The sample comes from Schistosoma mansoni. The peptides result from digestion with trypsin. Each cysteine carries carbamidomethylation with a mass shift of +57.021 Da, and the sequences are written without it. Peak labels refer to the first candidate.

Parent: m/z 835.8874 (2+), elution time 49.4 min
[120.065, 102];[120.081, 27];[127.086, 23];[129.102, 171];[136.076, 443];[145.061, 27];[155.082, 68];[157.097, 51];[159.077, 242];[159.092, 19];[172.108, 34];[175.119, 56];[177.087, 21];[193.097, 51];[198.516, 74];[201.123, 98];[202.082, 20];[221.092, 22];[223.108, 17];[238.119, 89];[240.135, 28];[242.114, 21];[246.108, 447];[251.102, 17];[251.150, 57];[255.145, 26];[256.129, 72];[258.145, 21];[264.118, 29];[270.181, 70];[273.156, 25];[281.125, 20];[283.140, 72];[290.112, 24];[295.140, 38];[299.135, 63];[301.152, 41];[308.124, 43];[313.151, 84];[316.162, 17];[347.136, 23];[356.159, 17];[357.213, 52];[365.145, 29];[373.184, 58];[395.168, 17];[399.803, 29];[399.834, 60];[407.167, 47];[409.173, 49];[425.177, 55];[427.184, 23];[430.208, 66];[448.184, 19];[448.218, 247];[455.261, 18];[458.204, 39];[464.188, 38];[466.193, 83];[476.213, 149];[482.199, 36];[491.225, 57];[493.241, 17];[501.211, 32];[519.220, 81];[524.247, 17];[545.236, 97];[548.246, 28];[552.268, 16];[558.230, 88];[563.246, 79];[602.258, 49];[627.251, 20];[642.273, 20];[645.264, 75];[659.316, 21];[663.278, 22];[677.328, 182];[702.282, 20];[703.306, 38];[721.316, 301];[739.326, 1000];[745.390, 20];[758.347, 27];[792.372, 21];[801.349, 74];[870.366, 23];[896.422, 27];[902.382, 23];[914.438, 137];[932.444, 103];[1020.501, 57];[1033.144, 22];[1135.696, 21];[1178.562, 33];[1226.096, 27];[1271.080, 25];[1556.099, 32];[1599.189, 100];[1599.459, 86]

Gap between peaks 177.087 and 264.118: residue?
The spacing comes out at 87.031. That corresponds to serine (S), residue mass 87.032.

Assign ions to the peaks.
739.326 y8 | 246.108 y3-18 | 136.076 immonium Y | 721.316 y8-18 | 159.077 y2-18 | 129.102 a2 | 476.213 internal PGTGY | 914.438 b11-18 | 932.444 b11 | 120.065 y1 | 201.123 internal IS | 238.119 internal PGT-18 | 313.151 internal PGTG | 466.193 y5-18 | 519.220 internal PGSGGY | 563.246 internal PGTGYS | 256.129 internal PGT | 270.181 b3 | 155.082 internal GP | 299.135 internal SGPG | 357.213 b4 | 193.097 internal GY-28 | 157.097 b2 | 409.173 y4-18 | 308.124 internal GYS | 264.118 y3 | 365.145 internal SGGY | 240.135 internal ISG-18 | 145.061 internal SG | 290.112 internal GYS-18 | 902.382 y9 | 127.086 internal GP-28 | 427.184 y4 | 221.092 internal GY | 258.145 internal ISG | 177.087 y2 | 242.114 internal SGP | 642.273 y7 | 202.082 internal GSG | 356.159 internal PGSGG | 251.102 internal YS | 223.108 internal YS-28

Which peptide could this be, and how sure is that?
{"GVISGPGSGGYPGTGYSGT": 0.99}

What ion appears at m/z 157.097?
m/z 157.097, ion b2, the first 2 residues (GV), charge 1+.